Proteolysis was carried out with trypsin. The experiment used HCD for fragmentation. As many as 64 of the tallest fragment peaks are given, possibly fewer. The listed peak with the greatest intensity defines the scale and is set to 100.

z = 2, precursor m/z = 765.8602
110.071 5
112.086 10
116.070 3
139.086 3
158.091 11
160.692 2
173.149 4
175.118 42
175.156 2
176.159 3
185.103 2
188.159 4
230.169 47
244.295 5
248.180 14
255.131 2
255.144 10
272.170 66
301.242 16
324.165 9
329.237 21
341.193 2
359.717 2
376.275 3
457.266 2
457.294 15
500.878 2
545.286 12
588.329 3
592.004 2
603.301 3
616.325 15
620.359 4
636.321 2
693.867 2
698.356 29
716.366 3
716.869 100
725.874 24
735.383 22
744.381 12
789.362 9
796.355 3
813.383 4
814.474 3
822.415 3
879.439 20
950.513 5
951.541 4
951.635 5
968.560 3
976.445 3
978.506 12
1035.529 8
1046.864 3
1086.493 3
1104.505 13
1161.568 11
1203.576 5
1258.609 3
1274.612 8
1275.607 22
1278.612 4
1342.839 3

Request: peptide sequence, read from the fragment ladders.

Precursor at m/z 765.8602 and 2+, hence neutral mass 1529.706 Da.

b ions in order from the N-terminus, measured from a proton (1.007):
b1 329.237: +328.230 = V with the terminal +229.16
b2 457.294: +128.057 = Q
b3 620.359: +163.065 = Y
b4 735.383: +115.024 = D
b5 822.415: +87.032 = S
b6 879.439: +57.024 = G
b7 978.506: +99.067 = V
b8 1035.529: +57.023 = G
How far from the last b ion to MH+ minus water? 477.17 = an open gap

Reading, N- to C-terminus: (tmt)-VQYDSGVG[477.17 Da] (unresolved stretches are given as masses).

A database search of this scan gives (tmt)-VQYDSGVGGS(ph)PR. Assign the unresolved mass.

The gap of 477.17 is GS(ph)PR, calculated 477.174.
Whole peptide: calculated 1529.708 Da, measured 1529.706.

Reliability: confident
Fragment matches: y(1) +R (175.118), y(2) +P (272.170), b(1) +(tmt)-V (329.237), b(2) +Q (457.294), b(3) +Y (620.359), b(4) +D (735.383), b(5) +S (822.415), b(6) +G (879.439), b(7) +V (978.506), b(8) +G (1035.529), y(1)-NH3 (158.091), y(2)-NH3 (255.144), y(3)-H3PO4 (341.193), y(8)-H3PO4 (698.356), y(9)-H3PO4 (813.383), y(10)-H3PO4 (976.445), y(11)-H3PO4 (1104.505), b(10)-H3PO4 (1161.568), a(1) (301.242), a(7) (950.513), precursor-H3PO4^2+ (716.869), immonium R-NH3 (112.086), whole tag (230.169)